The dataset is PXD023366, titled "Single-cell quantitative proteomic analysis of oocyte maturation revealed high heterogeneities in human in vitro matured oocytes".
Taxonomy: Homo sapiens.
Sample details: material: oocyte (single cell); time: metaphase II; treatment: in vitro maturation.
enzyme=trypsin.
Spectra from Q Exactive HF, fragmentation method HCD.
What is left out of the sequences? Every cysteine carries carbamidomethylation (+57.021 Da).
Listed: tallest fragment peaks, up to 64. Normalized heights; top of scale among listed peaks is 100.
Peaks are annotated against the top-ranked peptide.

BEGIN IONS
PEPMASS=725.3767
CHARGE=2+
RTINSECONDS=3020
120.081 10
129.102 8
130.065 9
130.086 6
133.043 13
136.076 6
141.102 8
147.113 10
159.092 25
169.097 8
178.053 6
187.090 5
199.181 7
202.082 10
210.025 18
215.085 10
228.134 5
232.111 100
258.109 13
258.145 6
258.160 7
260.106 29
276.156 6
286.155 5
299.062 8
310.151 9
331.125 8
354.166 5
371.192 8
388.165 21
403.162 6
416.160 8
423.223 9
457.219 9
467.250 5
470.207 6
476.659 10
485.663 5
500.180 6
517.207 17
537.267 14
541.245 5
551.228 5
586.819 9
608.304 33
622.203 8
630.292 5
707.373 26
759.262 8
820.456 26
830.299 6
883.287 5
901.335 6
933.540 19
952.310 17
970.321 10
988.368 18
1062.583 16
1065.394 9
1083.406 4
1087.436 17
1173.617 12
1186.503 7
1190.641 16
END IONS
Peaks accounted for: y1 at 147.11, y2 at 276.16, y3 at 423.22, y4 at 537.27, y5 at 608.30, y6 at 707.37, y7 at 820.46, y8 at 933.54, y9 at 1062.58, y10 at 1190.64, b2 at 260.11, b3 at 388.17, b4 at 517.21, b5 at 630.29, y1-H2O at 129.10, y1-NH3 at 130.09, y2-H2O at 258.15, y10-NH3 at 1173.62, y10-H2O^2+ at 586.82, b4-NH3 at 500.18, a1 at 133.04, a2 at 232.11, int. VQ at 228.13, int. QE at 258.11, int. QEL at 371.19, immonium F at 120.08
Top hit: CVQELLVANFEK (high)
Elemental formula: C64H104N16O20S
Calculated mass: 1448.7334 Da
Precursor mass error: +3.8 ppm
Cleavages seen: 10 of 11
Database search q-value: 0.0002
Precursor neutral mass: 1448.739 Da